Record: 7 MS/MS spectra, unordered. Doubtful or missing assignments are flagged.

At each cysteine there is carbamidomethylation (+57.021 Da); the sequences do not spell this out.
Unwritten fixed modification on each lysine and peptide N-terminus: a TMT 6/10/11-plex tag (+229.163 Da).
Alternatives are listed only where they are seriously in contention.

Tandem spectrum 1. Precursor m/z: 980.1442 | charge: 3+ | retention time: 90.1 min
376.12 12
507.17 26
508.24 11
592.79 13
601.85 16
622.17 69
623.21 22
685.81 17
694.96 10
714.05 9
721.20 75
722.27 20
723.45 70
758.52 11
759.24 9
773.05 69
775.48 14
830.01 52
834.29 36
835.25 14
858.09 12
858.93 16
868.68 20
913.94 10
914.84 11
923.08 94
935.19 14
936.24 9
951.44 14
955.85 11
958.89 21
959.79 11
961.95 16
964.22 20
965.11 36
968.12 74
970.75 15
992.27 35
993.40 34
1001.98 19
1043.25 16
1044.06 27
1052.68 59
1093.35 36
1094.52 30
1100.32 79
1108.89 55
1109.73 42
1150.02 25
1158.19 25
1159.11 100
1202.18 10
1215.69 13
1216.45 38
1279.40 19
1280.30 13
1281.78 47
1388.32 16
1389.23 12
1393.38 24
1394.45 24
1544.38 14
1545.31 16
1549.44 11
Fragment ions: nothing assigned
Sequence: unknown

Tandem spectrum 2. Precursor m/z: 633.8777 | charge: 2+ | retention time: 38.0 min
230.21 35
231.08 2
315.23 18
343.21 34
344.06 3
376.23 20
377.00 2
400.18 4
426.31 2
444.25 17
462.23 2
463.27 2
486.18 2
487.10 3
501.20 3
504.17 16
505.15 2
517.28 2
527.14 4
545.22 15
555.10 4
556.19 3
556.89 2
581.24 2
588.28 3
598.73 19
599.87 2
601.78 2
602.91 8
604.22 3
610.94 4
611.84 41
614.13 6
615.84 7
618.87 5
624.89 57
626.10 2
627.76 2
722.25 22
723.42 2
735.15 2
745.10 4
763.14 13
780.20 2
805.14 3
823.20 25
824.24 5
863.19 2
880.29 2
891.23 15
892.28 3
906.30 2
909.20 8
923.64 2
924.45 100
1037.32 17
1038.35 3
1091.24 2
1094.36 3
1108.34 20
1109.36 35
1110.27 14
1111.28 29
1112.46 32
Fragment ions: y1 +K (376.23), y2 +Q (504.17), y4 +SM (722.25), y5 +T (823.20), y6 +T (924.45), b1 +I (343.21), b2 +T (444.25), b3 +T (545.22), b5 +SM (763.14), b6 +Q (891.23), y2-NH3 (487.10), b3-H2O (527.14), b4-H2O (614.13), a1 (315.23), a3 (517.28), a4 (604.22), p-H2O 2+ (624.89), y2 isotope (505.15), y4 isotope (723.42), y5 isotope (824.24), b6 isotope (892.28)
Sequence: ITTSMQK [0.70]

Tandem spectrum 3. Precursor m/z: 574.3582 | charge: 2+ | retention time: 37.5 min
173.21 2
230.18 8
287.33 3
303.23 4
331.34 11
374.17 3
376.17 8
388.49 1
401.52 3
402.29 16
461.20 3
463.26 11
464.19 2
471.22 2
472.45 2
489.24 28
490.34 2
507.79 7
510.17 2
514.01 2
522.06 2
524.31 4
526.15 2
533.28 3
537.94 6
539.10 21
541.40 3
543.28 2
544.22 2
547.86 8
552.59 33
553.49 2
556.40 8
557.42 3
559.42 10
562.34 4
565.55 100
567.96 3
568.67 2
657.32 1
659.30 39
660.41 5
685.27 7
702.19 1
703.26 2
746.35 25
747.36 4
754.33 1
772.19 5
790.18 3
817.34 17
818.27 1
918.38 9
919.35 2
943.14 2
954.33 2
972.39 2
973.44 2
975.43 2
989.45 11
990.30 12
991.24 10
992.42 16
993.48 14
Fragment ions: y1 +K (376.17), y2 +S (463.26), y3 +V (562.34), y4 +P (659.30), y5 +S (746.35), y6 +A (817.34), b2 +TA (402.29), b3 +S (489.24), b5 +PV (685.27), y3-H2O (544.22), b3-H2O (471.22), b6-H2O (754.33), a1 (303.23), a2 (374.17), a3 (461.20), p-H2O 2+ (565.55), y2 isotope (464.19), b3 isotope (490.34), y4 isotope (660.41), y5 isotope (747.36), y6 isotope (818.27)
Sequence: TASPVSK [0.85]

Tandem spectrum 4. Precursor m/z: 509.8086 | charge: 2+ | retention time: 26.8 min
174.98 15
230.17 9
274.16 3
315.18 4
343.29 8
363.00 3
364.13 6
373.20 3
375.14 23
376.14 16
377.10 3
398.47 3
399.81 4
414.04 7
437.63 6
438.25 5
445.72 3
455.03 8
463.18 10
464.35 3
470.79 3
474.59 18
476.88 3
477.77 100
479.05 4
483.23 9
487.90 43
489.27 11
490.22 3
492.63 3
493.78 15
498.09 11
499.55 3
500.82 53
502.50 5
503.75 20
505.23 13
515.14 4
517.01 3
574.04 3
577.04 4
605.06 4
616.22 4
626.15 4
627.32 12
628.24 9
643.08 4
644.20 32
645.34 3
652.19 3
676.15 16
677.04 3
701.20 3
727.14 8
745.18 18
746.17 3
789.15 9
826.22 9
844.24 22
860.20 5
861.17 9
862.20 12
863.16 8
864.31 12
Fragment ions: nothing assigned
Sequence: unknown

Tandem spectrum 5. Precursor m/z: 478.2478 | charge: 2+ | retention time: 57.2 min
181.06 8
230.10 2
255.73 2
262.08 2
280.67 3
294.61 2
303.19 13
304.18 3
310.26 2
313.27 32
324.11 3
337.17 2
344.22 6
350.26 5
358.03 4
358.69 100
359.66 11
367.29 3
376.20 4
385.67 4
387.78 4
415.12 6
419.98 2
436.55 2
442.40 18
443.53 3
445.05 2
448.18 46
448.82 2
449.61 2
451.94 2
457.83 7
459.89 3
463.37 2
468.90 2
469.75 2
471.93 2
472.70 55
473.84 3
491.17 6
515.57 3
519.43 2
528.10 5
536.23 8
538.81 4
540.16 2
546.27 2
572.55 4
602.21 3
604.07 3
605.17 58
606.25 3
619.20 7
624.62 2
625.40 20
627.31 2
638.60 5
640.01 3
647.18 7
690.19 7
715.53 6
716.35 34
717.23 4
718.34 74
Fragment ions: nothing assigned
Sequence: no reliable match

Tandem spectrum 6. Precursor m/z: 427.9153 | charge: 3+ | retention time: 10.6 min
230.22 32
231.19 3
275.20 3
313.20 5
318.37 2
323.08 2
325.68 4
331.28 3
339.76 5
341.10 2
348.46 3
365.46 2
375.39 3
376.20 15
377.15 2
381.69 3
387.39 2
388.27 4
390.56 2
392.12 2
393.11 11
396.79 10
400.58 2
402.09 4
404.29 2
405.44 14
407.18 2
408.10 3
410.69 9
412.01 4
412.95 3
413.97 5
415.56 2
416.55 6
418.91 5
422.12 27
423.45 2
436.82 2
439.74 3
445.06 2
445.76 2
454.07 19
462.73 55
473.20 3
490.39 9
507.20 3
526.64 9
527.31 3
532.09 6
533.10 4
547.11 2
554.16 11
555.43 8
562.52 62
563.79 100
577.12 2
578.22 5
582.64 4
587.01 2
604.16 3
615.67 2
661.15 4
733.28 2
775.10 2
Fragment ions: nothing assigned
Sequence: no reliable match

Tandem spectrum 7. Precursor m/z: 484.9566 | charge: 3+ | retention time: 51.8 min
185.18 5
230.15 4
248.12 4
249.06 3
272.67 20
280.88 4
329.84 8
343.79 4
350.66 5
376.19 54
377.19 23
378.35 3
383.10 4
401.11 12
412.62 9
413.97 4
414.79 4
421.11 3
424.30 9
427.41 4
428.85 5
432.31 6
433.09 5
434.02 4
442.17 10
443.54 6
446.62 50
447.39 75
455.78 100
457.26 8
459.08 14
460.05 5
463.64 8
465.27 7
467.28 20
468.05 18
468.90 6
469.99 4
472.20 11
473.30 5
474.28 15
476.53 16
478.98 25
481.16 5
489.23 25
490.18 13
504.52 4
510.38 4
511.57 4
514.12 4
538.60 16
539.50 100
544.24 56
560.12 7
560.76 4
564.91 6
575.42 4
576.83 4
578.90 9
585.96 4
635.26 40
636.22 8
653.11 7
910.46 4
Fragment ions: nothing assigned
Sequence: unidentified

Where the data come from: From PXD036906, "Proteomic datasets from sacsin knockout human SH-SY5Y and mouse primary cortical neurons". The sample material stems from Mus musculus. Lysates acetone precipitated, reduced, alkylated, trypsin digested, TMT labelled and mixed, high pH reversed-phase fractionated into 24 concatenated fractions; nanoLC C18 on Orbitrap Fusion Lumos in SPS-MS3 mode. The digest was prepared with trypsin. Fragmentation mode: CID. Fragment tolerance: 0.5 m/z.